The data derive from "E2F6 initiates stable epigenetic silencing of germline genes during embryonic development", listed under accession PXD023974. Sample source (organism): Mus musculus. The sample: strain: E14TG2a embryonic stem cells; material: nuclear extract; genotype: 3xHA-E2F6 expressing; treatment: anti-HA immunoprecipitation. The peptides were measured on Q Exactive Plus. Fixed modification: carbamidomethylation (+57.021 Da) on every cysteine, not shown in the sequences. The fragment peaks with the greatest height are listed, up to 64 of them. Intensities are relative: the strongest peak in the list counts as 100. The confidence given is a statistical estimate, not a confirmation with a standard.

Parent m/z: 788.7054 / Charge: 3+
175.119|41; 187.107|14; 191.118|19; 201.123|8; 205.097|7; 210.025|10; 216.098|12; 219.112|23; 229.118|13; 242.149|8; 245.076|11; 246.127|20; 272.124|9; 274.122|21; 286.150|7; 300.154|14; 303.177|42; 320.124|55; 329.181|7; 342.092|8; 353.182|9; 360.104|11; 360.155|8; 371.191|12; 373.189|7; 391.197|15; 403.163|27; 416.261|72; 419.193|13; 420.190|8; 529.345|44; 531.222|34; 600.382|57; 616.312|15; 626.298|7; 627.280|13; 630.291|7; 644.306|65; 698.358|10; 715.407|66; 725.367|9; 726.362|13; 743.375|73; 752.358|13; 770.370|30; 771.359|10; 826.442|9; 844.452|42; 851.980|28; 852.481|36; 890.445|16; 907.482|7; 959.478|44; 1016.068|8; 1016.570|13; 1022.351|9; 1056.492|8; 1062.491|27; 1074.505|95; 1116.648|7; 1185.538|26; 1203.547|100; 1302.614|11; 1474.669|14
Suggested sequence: CLEQLVFGDVEDDEDALLQR
Confidence: 99%
Formula: C100H158N26O38S
Monoisotopic mass: 2363.0951 Da
Precursor mass error: -0.3 ppm
Bond coverage: 17 of 19
Taxon: Mus musculus
Residues whose order the peaks leave open: C1-L2, G8-D9
Marked peaks: y1 (175.119), int(VE-CO) (201.123), int(FG) (205.097), int(VE) (229.118), int(QL) (242.149), int(ED) (245.076), a2 (246.127), int(GDV) (272.124), b2 (274.122), y2-NH3 (286.150), int(DAL) (300.154), y2 (303.177), int(FGD) (320.124), int(EDD-H2O) (342.092), int(LEQ-H2O) (353.182), int(EDD) (360.104), int(LEQ) (371.191), b3 (403.163), y3 (416.261), int(VFGD) (419.193), y4 (529.345), b4 (531.222), y5 (600.382), a5 (616.312), b5-H2O (626.298), b5-NH3 (627.280), b5 (644.306), y6 (715.407), b6-H2O (725.367), b6 (743.375), y7-H2O (826.442), y7 (844.452), b7 (890.445), y8 (959.478), y9-H2O (1056.492), b9 (1062.491), y9 (1074.505), y10-H2O (1185.538), y10 (1203.547), y11 (1302.614), y13 (1474.669)